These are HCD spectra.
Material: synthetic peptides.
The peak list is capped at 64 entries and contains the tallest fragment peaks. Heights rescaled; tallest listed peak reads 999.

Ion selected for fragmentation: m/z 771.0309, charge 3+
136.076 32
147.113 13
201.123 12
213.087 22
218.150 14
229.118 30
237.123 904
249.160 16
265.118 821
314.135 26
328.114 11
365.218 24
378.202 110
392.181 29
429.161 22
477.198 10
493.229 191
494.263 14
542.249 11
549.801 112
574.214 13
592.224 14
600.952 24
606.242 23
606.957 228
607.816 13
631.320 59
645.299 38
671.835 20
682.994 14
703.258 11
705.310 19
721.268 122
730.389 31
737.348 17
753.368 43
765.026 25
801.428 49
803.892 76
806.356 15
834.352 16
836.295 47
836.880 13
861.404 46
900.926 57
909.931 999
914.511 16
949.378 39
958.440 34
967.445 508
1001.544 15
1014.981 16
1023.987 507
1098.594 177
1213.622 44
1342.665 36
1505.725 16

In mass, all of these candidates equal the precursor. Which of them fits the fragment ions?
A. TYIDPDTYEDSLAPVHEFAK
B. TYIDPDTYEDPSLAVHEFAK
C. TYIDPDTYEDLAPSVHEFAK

Chosen: B (TYIDPDTYEDPSLAVHEFAK). Matches among the b and y ions: 23 for A, 26 for B and 23 for C.

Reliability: 99%
Assigned peaks: 909.93 [y(16)(2+)] | 237.12 [a(2)] | 265.12 [b(2)] | 967.45 [y(17)(2+)] | 1023.99 [y(18)(2+)] | 493.23 [b(4)] | 1098.59 [y(10)] | 721.27 [internal PDTYED] | 549.80 [y(10)(2+)] | 378.20 [b(3)] | 803.89 [y(14)(2+)] | 631.32 [y(5)] | 900.93 [y(16)-18(2+)] | 801.43 [y(7)] | 861.40 [y(15)(2+)] | 1213.62 [y(11)] | 753.37 [y(13)(2+)] | 645.30 [y(17)(3+)] | 1342.67 [y(12)] | 958.44 [y(17)-18(2+)] | 136.08 [imm(Y)] | 730.39 [y(6)] | 229.12 [internal ID] | 392.18 [internal YID] | 314.14 [internal PDT] | 765.03 [prec-18(3+)] | 365.22 [y(3)] | 606.24 [internal PDTYE] | 429.16 [internal DPDT] | 213.09 [internal DP] | 671.84 [y(12)(2+)] | 705.31 [b(6)] | 737.35 [y(19)(3+)] | 914.51 [y(8)] | 1014.98 [y(18)-18(2+)] | 1505.73 [y(13)] | 1001.54 [y(9)] | 806.36 [b(7)] | 682.99 [y(18)(3+)] | 218.15 [y(2)] | 494.26 [y(4)] | 147.11 [y(1)] | 201.12 [y(2)-17] | 328.11 [internal DPD] | 477.20 [internal PDTY]